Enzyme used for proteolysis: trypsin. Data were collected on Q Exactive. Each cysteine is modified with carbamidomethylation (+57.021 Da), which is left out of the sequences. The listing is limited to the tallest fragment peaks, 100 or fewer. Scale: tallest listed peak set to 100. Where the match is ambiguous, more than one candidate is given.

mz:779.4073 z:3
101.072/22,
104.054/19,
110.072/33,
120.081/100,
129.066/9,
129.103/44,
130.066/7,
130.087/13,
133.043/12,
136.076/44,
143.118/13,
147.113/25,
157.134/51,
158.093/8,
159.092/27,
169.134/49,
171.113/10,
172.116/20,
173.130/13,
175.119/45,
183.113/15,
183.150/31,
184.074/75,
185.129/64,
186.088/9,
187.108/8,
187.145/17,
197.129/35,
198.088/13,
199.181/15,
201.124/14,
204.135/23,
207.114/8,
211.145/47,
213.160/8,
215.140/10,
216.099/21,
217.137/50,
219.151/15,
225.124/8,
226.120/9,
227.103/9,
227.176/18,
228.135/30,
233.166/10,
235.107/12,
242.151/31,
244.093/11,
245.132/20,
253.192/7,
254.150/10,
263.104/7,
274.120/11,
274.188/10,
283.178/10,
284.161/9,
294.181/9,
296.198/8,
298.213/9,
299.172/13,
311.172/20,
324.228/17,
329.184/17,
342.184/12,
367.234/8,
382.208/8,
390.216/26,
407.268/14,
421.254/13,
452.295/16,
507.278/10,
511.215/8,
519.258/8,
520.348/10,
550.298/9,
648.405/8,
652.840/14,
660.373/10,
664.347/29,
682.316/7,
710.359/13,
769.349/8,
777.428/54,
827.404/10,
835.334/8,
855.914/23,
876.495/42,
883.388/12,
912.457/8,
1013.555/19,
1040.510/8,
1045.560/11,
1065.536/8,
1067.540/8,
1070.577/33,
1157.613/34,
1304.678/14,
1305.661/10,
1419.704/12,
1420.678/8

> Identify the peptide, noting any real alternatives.
LALNTLGSFDFSGHVLNEFVR
Estimated confidence: secure, 99%

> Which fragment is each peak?
ion	m/z
imm(F)	120.08
b2	185.13
y6	777.43
a2	157.13
y1	175.12
y7	876.50
y10	1157.61
imm(H)	110.07
y9	1070.58
y5	664.35
y15++	855.91
int(LNT-H2O)	311.17
y8	1013.56
int(LNT)	329.18
y11	1304.68
y11++	652.84
int(ALN)	299.17
y12++	710.36
y3	421.25
y12	1419.70
y8++	507.28
b13-H2O	1305.66
y14++	827.40
y2	274.19
b3	298.21
y4	550.30
y16++	912.46
y1-NH3	158.09
y19-H2O++	1067.54

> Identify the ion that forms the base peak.
The peak at m/z 120.081 is imm(F): the immonium ion of phenylalanine.